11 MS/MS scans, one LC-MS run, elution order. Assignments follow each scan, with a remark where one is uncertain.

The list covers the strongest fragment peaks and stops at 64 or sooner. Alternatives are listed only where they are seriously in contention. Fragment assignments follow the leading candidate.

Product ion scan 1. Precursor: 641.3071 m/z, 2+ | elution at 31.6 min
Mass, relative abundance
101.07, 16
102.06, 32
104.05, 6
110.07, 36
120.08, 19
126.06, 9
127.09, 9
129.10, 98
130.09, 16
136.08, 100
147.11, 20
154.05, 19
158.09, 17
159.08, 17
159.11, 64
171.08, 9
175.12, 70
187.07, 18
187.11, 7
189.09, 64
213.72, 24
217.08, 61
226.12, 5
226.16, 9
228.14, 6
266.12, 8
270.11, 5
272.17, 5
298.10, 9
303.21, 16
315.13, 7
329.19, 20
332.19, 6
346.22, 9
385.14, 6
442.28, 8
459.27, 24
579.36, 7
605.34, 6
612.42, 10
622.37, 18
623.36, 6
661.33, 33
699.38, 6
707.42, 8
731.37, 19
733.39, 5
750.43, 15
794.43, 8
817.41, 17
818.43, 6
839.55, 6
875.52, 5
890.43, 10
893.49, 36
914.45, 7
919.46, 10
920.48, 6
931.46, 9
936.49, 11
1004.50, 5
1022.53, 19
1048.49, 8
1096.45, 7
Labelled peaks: 175.12 y_1 | 346.22 y_2 | 622.37 y_4 | 750.43 y_5 | 936.49 y_7 | 217.08 b_2 | 158.09 y_1-NH3 | 329.19 y_2-NH3 | 442.28 y_3-NH3 | 605.34 y_4-NH3 | 733.39 y_5-NH3 | 919.46 y_7-NH3 | 385.14 b_4-H2O | 189.09 a_2 | 315.13 int. GEQ | 101.07 imm. Q | 102.06 imm. E | 136.08 imm. Y
Sequence: SEEGEQYIK(carb)R - 90%
Matched intensity: 40%; Backbone bonds with an ion: 6 of 9

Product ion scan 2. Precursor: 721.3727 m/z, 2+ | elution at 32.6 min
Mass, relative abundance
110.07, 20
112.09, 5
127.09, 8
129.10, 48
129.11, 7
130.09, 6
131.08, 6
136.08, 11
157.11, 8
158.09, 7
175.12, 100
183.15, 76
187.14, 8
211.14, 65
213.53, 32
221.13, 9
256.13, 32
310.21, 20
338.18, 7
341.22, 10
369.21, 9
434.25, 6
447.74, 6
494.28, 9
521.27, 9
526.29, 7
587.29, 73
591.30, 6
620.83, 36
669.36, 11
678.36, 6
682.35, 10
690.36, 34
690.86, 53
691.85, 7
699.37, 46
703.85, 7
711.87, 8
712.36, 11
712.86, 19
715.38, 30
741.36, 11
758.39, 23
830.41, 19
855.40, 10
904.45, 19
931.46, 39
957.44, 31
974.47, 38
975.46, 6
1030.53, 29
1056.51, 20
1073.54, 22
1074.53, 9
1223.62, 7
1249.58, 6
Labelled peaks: nothing assigned
Sequence: no reliable match

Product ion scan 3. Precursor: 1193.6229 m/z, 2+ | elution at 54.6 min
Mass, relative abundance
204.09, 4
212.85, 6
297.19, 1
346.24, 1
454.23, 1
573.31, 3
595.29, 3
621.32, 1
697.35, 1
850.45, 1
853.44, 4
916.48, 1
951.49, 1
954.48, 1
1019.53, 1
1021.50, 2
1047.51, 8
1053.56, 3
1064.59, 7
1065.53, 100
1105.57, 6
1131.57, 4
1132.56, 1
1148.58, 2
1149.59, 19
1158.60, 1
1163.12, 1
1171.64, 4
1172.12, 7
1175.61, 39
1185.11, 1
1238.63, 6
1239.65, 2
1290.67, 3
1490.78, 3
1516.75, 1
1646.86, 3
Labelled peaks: nothing assigned
Sequence: none found

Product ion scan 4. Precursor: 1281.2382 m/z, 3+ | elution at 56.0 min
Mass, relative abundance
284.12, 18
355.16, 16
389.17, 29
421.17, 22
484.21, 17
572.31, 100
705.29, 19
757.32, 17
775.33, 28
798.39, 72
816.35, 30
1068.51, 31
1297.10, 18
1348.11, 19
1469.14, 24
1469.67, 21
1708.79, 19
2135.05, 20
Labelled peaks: 572.31 y_5 | 798.39 y_7 | 2135.05 y_19 | 1297.10 y_23^2 | 421.17 b_4 | 775.33 b_8 | 757.32 b_8-H2O | 284.12 int. PDA | 355.16 int. QEP
Sequence: TGFDPDAAEAGDTPTEMPAEEPVKEEAQEPEPAQEK with an M+1 precursor - 60% or none of these - 40%

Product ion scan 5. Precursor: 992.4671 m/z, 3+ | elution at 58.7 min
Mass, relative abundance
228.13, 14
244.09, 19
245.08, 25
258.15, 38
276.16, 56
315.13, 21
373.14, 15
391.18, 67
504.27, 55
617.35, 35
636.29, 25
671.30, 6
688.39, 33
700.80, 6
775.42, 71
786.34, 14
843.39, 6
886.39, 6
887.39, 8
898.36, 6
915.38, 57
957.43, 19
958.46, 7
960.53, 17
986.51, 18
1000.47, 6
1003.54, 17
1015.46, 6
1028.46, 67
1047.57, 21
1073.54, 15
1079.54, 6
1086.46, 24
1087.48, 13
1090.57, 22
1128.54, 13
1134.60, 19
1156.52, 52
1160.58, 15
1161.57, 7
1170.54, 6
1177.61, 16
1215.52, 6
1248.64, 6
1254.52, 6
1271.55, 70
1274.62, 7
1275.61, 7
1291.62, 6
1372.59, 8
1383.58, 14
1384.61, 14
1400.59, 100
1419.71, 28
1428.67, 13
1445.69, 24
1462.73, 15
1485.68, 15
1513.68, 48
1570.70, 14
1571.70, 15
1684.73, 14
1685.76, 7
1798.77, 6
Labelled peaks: 276.16 y_2 | 391.18 y_3 | 504.27 y_4 | 617.35 y_5 | 688.39 y_6 | 775.42 y_7 | 1003.54 y_9 | 1090.57 y_10 | 1177.61 y_11 | 1462.73 y_14 | 315.13 b_3 | 671.30 b_6 | 786.34 b_7 | 915.38 b_8 | 1028.46 b_9 | 1156.52 b_10 | 1271.55 b_11 | 636.29 b_11^2 | 1400.59 b_12 | 700.80 b_12^2 | 1513.68 b_13 | 1570.70 b_14 | 1684.73 b_15 | 1798.77 b_16 | 1015.46 b_19^2 | 258.15 y_2-H2O | 986.51 y_9-NH3 | 1073.54 y_10-NH3 | 1160.58 y_11-NH3 | 1274.62 y_12-NH3 | 1445.69 y_14-NH3 | 898.36 b_8-NH3 | 1254.52 b_11-NH3 | 1383.58 b_12-NH3 | 887.39 a_8 | 1000.47 a_9 | 1372.59 a_12 | 1485.68 a_13 | 244.09 int. QD | 245.08 int. DE | 373.14 int. QDE | 1571.70 b_14 13C
Sequence: NAEAERDELQDEIGNNSSGK(carb)SALLDEK - 90%
Matched intensity: 81%; Backbone bonds with an ion: 21 of 26

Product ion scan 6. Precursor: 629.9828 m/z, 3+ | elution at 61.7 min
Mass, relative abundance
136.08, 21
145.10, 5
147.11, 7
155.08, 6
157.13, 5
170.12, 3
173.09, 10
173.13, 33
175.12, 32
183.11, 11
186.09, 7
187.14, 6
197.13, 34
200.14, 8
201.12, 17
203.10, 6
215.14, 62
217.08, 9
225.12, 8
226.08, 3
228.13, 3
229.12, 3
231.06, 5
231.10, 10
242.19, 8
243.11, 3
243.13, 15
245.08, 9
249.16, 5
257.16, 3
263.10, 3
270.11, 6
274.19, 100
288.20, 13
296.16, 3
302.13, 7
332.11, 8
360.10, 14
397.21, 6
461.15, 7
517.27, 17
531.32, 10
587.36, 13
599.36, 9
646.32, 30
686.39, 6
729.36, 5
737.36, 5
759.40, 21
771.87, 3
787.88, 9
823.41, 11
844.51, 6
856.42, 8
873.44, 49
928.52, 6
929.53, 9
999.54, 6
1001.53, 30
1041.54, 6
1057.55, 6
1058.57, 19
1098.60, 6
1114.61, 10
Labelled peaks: 175.12 y_1 | 274.19 y_2 | 517.27 y_4 | 646.32 y_5 | 759.40 y_6 | 873.44 y_7 | 1001.53 y_8 | 1114.61 y_9 | 737.36 y_12^2 | 787.88 y_13^2 | 823.41 y_14^2 | 243.13 b_2 | 257.16 y_2-NH3 | 856.42 y_7-NH3 | 225.12 b_2-H2O | 296.16 b_3-H2O | 397.21 b_4-H2O | 215.14 a_2 | 145.10 int. AT-CO | 155.08 int. AT-H2O | 173.09 int. AT | 200.14 int. NI-CO | 217.08 int. TD | 228.13 int. NI | 231.06 int. DD | 242.19 int. LK | 245.08 int. DE | 332.11 int. TDD | 360.10 int. DDE | 461.15 int. TDDE
Sequence: ELATDDELKNIEQDVR - 75% or none of these - 25%

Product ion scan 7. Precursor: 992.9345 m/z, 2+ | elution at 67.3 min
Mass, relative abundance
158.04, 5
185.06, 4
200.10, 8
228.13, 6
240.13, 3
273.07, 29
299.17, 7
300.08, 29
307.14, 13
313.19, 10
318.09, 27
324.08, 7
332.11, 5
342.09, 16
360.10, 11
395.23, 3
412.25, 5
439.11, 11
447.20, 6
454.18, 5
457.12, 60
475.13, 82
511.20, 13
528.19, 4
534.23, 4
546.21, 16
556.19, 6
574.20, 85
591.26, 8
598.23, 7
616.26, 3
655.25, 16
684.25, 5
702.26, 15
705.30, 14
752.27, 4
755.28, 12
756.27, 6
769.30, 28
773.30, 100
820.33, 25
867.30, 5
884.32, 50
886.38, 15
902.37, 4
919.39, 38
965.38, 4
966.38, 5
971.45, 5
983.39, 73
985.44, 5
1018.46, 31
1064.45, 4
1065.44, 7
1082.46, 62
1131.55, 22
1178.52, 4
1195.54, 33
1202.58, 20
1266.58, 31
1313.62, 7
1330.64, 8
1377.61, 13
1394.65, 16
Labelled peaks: 307.14 y_2 | 454.18 y_3 | 511.20 y_4 | 598.23 y_5 | 655.25 y_6 | 769.30 y_7 | 884.32 y_8 | 318.09 b_3 | 447.20 y_4-CH4SO | 534.23 y_5-CH4SO | 591.26 y_6-CH4SO | 705.30 y_7-CH4SO | 752.27 y_7-NH3 | 820.33 y_8-CH4SO | 867.30 y_8-NH3 | 300.08 b_3-H2O
Sequence: DDSDFPPIVLDNGSGM(ox)C(cam)K with an M+2 precursor - 50% or DDSDFPPILVDNGSGM(ox)C(cam)K with an M+2 precursor - 40%

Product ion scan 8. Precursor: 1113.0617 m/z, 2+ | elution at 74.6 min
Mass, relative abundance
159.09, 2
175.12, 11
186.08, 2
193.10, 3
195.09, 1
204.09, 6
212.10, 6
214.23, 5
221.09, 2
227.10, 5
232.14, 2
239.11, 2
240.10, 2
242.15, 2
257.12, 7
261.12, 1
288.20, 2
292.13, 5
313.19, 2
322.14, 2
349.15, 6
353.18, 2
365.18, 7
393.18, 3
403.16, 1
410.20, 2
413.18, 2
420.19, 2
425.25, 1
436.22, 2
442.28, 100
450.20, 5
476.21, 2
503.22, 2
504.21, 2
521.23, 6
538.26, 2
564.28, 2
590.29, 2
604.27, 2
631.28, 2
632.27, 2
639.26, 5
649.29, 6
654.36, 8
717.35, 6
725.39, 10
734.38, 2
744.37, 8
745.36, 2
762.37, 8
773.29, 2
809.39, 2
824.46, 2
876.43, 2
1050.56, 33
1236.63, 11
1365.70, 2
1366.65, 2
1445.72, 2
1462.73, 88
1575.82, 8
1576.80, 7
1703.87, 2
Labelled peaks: 175.12 y_1 | 442.28 y_4 | 654.36 y_6 | 725.39 y_7 | 824.46 y_8 | 1050.56 y_10 | 1236.63 y_11 | 1462.73 y_13 | 1575.82 y_14 | 1703.87 y_15 | 393.18 b_4 | 521.23 b_5 | 649.29 b_6 | 762.37 b_7 | 425.25 y_4-NH3 | 1445.72 y_13-NH3 | 212.10 b_3-H2O | 503.22 b_5-H2O | 504.21 b_5-NH3 | 631.28 b_6-H2O | 632.27 b_6-NH3 | 744.37 b_7-H2O | 365.18 a_4 | 734.38 a_7 | 193.10 int. GY-CO | 221.09 int. GY | 227.10 int. PE | 242.15 int. QL | 257.12 int. QQ | 292.13 int. YQ | 322.14 int. TGY | 349.15 int. GYQ | 413.18 int. PEW | 420.19 int. YQQ | 450.20 int. TGYQ | 159.09 imm. W
Sequence: ATGYQQLPEWPEVAPDPAVR with an M+1 precursor - 99%
Matched intensity: 84%; Backbone bonds with an ion: 11 of 19

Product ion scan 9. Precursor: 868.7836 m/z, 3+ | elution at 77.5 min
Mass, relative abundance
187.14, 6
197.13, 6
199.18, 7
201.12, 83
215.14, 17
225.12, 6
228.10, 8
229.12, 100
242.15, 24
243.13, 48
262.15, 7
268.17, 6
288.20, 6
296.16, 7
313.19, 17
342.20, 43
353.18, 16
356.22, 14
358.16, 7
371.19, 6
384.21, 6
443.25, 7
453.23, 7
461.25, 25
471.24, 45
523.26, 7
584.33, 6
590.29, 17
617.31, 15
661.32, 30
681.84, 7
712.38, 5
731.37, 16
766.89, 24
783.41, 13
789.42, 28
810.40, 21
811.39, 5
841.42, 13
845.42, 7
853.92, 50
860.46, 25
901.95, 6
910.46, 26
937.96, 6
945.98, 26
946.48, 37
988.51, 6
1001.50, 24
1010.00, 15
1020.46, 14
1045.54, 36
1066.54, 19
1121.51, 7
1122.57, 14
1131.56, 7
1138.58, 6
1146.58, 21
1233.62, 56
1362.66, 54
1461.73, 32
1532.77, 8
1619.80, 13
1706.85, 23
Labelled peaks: 262.15 y_2 | 461.25 y_4 | 590.29 y_5 | 661.32 y_6 | 789.42 y_7 | 860.46 y_8 | 988.51 y_9 | 1045.54 y_10 | 1146.58 y_11 | 1233.62 y_12 | 617.31 y_12^2 | 1362.66 y_13 | 681.84 y_13^2 | 1461.73 y_14 | 731.37 y_14^2 | 1532.77 y_15 | 766.89 y_15^2 | 1619.80 y_16 | 810.40 y_16^2 | 1706.85 y_17 | 853.92 y_17^2 | 910.46 y_18^2 | 945.98 y_19^2 | 1010.00 y_20^2 | 1066.54 y_21^2 | 229.12 b_2 | 342.20 b_3 | 471.24 b_4 | 584.33 b_5 | 712.38 b_6 | 783.41 b_7 | 845.42 y_17-NH3^2 | 901.95 y_18-NH3^2 | 1001.50 y_20-NH3^2 | 1122.57 y_22-NH3^2 | 453.23 b_4-H2O | 201.12 a_2 | 443.25 a_4 | 215.14 int. LE-CO | 225.12 int. LE-H2O | 242.15 int. LQ | 243.13 int. LE | 313.19 int. LQA | 353.18 int. ELQ-H2O | 356.22 int. LLE | 371.19 int. ELQ | 946.48 y_19^2 13C
Sequence: DLLELQALSSAVESTGQAKAEAQSR with an M+2 precursor - 99%
Matched intensity: 90%; Backbone bonds with an ion: 21 of 24

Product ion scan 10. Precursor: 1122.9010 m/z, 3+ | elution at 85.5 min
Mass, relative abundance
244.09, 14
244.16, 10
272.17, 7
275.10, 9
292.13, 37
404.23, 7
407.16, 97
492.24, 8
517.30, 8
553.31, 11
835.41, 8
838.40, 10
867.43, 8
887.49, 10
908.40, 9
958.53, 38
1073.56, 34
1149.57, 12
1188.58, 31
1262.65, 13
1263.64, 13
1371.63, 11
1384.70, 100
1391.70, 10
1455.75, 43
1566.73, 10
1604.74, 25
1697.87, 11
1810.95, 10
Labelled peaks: 404.23 y_3 | 517.30 y_4 | 887.49 y_7 | 958.53 y_8 | 1073.56 y_9 | 1188.58 y_10 | 1384.70 y_12 | 1455.75 y_13 | 292.13 b_2 | 407.16 b_3 | 275.10 b_2-NH3 | 244.09 int. QD
Sequence: YQDLPEYENFKQLLQAPVDDAQEILQTR with an M+2 precursor - 85% or none of these - 15%
Matched intensity: 70%; Backbone bonds with an ion: 10 of 27

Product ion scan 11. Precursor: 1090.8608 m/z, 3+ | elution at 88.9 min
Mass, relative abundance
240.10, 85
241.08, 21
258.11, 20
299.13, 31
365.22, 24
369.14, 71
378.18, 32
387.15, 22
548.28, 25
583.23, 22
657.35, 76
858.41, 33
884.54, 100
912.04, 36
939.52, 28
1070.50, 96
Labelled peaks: 378.18 y_3 | 548.28 y_5 | 858.41 y_7 | 1070.50 y_9 | 258.11 b_2 | 387.15 b_3 | 240.10 b_2-H2O | 241.08 b_2-NH3 | 369.14 b_3-H2O | 583.23 b_5-H2O
Sequence: EQEVDALTQLLMQGLEGTKDPDFYGIC(cam)AK with an M+1 precursor - 55% or none of these - 45%

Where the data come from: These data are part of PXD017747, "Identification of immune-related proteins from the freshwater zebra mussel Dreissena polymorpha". Organism: Dreissena polymorpha. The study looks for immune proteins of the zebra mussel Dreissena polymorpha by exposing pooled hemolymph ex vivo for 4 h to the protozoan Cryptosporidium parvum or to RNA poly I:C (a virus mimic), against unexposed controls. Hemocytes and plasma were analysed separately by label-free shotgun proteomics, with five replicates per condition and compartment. Peptides were generated by digestion with trypsin. Data acquired on Q Exactive HF.